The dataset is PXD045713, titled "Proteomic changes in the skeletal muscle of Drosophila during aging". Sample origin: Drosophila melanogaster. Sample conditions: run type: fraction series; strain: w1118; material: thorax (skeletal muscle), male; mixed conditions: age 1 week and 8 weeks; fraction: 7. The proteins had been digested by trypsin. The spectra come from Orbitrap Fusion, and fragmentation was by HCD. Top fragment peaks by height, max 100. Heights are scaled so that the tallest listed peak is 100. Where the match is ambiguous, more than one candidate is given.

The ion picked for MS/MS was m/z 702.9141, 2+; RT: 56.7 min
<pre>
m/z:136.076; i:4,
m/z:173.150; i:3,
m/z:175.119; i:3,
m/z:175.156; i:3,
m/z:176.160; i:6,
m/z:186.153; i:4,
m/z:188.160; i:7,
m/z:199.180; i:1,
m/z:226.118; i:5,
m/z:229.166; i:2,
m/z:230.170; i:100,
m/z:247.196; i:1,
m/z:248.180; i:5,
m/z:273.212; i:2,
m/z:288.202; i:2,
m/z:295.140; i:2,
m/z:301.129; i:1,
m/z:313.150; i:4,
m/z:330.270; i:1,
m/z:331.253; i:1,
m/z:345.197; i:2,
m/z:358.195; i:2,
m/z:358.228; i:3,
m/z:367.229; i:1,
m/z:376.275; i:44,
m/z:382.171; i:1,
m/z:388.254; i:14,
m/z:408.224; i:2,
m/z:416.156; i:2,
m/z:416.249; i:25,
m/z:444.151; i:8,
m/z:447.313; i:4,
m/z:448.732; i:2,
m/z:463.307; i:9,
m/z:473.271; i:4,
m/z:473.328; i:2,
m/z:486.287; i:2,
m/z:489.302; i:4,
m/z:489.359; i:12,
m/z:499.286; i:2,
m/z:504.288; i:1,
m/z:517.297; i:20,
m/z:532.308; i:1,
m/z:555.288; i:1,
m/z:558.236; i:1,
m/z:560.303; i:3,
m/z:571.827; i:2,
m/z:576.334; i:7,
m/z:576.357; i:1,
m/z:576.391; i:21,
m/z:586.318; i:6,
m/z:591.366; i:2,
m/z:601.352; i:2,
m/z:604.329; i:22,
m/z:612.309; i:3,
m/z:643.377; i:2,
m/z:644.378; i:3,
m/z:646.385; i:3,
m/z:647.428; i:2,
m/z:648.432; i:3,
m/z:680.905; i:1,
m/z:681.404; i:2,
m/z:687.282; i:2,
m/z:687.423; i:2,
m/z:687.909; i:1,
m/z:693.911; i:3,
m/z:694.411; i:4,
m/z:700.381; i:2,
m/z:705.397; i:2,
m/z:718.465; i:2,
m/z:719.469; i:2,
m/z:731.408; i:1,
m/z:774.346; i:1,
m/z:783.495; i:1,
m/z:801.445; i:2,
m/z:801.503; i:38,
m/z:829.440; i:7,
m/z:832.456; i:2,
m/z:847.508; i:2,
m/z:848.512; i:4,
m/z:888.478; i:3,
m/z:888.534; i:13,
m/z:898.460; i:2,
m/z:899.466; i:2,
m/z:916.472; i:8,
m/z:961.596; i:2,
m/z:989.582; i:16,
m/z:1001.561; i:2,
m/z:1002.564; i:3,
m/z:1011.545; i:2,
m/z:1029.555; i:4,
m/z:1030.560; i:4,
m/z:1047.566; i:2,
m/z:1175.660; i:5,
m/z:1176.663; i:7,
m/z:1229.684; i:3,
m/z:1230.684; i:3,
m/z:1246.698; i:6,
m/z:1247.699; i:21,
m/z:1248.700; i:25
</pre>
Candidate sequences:
1. (+229.16)-WTSPQSIK(+229.16) | confident
Calculated monoisotopic mass: 1403.8178 Da | Error: -3.0 ppm | Explained intensity: 64% | Bond coverage: 6 of 7 | Protein: Multifunctional fusion protein (P5CDh1, Q8T3P0) | Residues: 551-558 | Organism: Drosophila melanogaster | Precursor neutral mass: 1403.814 Da
Peak identities:
230.170,whole tag
376.275,y1
801.503,y5
416.249,b1
604.329,b3
576.391,y3
517.297,b2
989.582,y7
388.254,a1
888.534,y6
489.359,y2
916.472,b6
576.334,a3
829.440,b5
586.318,b3-H2O
226.118,internal-PQ
1030.560,b7+i
489.302,a2
313.150,internal-SPQ
1029.555,b7
888.478,a6
693.911,precursor-H2O²⁺
801.445,a5
295.140,internal-SPQ-H2O
899.466,b6-H2O+i
687.423,y4-NH3
1001.561,a7
898.460,b6-H2O
499.286,b2-H2O
486.287,y7-H2O²⁺
1011.545,b7-H2O
783.495,y5-H2O